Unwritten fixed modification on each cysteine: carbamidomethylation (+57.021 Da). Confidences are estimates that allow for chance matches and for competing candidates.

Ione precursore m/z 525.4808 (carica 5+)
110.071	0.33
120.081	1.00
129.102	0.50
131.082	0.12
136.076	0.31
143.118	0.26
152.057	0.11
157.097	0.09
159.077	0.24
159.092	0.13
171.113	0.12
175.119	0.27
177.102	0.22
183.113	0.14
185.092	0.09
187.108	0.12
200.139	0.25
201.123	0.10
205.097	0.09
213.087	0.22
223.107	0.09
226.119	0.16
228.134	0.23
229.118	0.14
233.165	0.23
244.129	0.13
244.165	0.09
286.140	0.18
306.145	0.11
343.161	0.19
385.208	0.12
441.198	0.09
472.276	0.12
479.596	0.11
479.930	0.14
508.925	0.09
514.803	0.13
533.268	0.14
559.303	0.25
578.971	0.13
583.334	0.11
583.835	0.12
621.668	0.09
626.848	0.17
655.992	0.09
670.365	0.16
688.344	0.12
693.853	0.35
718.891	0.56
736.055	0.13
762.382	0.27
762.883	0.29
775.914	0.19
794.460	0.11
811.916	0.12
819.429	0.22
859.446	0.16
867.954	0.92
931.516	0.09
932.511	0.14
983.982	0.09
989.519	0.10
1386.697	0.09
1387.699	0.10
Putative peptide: TGFINLDKPSNPSSHEVVAWIRR
Confidence in the match: confident
Other contenders: nothing close
Molecular formula: C117H183N35O34
Mass error: +0.4 ppm
Explained intensity: 61%
Backbone bonds with an ion: 14 of 22
Protein: H/ACA ribonucleoprotein complex subunit DKC1 (Dkc1, Q9ESX5)
Species: Mus musculus
Precursor neutral mass: 2622.368 Da
Order taken from the database: T1-G2, I4-N5, E16-R22
Marked peaks: 110.071 [immonium H], 120.081 [immonium F], 131.082 [a2], 143.118 [int VA-CO], 157.097 [int PS-CO], 159.077 [b2], 159.092 [immonium W], 171.113 [int VA], 175.119 [y1], 177.102 [int GF-CO], 185.092 [int PS], 200.139 [int IN-CO], 201.123 [int LD-CO], 205.097 [int GF], 228.134 [int IN], 229.118 [int LD], 244.129 [int DK], 306.145 [b3], 343.161 [int NLD], 479.596 [y12^3+], 479.930 [y12^3+ isotope], 514.803 [y8^2+], 533.268 [b5], 578.971 [y15^3+], 583.334 [y9^2+], 583.835 [y9^2+ isotope], 621.668 [y16^3+], 626.848 [y10^2+], 670.365 [y11^2+], 718.891 [y12^2+], 775.914 [y13^2+], 819.429 [y14^2+], 859.446 [y15-NH3^2+], 867.954 [y15^2+], 989.519 [y17^2+]

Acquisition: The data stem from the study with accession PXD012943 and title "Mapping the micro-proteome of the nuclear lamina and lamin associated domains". The biological source of the sample is Mus musculus. Protein digestion was performed with trypsin. MS instrument: LTQ Orbitrap | fragmentation: HCD.